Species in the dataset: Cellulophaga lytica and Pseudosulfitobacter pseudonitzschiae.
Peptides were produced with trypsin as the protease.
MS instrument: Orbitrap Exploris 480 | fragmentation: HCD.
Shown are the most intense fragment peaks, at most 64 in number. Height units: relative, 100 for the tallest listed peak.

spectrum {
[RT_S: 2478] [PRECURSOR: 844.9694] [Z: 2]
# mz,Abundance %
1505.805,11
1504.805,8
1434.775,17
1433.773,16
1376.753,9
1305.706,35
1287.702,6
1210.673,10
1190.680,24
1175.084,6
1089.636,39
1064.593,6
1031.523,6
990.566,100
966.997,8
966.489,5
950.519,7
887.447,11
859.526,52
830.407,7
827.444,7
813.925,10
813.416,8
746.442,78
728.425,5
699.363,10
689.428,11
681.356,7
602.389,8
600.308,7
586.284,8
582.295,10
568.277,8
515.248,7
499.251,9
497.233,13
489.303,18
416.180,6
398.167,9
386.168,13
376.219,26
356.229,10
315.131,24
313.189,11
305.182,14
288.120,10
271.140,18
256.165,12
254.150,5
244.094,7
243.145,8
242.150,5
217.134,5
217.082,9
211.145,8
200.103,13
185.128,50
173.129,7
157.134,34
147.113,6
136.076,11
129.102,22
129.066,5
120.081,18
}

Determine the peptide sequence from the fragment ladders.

Precursor: m/z 844.9694; charge: 2+; neutral mass: 1687.924 Da.

Series: y; read from: C-terminus; start: water plus a proton (19.018):
y1 147.113: +128.095 = K
y3 305.182: +158.069 = a gap that fits A + S, or G + T (order open)
y4 376.219: +71.037 = A
y5 489.303: +113.084 = L/I
y6 602.389: +113.086 = L/I
y8 746.442: +144.053 = a gap that fits G + S (order open)
y9 859.526: +113.084 = L/I
y10 990.566: +131.040 = M
y11 1089.636: +99.070 = V
y12 1190.680: +101.044 = T
y13 1305.706: +115.026 = D
y14 1376.753: +71.047 = A
y15 1433.773: +57.020 = G
y16 1504.805: +71.032 = A
Final y -> MH+: 184.13 = a gap that fits A + L/I (order open)

The b ladder begins at 1.007 (a proton) and is read from the N-terminus:
b2 185.128: +184.121 = a gap that fits A + L/I (order open)
b3 256.165: +71.037 = A
b4 313.189: +57.024 = G
b? 499.251: +186.062 = a gap that fits W, or A + D, or E + G (order open)
b? 699.363: +200.112 = a gap that fits L/I + S, or T + V (order open)
b? 830.407: +131.044 = M

That gives <gap 184.121>AGADTVML<gap 144.053>LLA<gap 158.069>K; these steps do not settle the rest. Each L may be isoleucine.

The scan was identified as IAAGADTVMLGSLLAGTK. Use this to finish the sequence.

184.121 Da is IA, whose residues add up to 184.121.
144.053 Da is GS, whose residues add up to 144.053.
158.069 Da is GT, whose residues add up to 158.069.
The peptide's calculated mass is 1687.918 Da.

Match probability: 0.99
Ions assigned: 990.566 = y10, 746.442 = y8, 859.526 = y9, 185.128 = b2, 1089.636 = y11, 1305.706 = y13, 157.134 = a2, 376.219 = y4, 1190.680 = y12, 315.131 = int(AGAD), 129.102 = y1-H2O, 271.140 = int(AAGA), 489.303 = y5, 1434.775 = y15+i, 1433.773 = y15, 305.182 = y3, 200.103 = int(AAG), 256.165 = b3, 313.189 = b4, 1505.805 = y16+i, 699.363 = b8, 288.120 = int(ADT), 1376.753 = y14, 499.251 = b6, 217.082 = int(DT), 1504.805 = y16, 602.389 = y6, 681.356 = b8-H2O, 830.407 = b9, 244.094 = int(GAD), 147.113 = y1, 1287.702 = y13-H2O, 728.425 = y8-H2O, 242.150 = int(LAG), 129.066 = int(AG)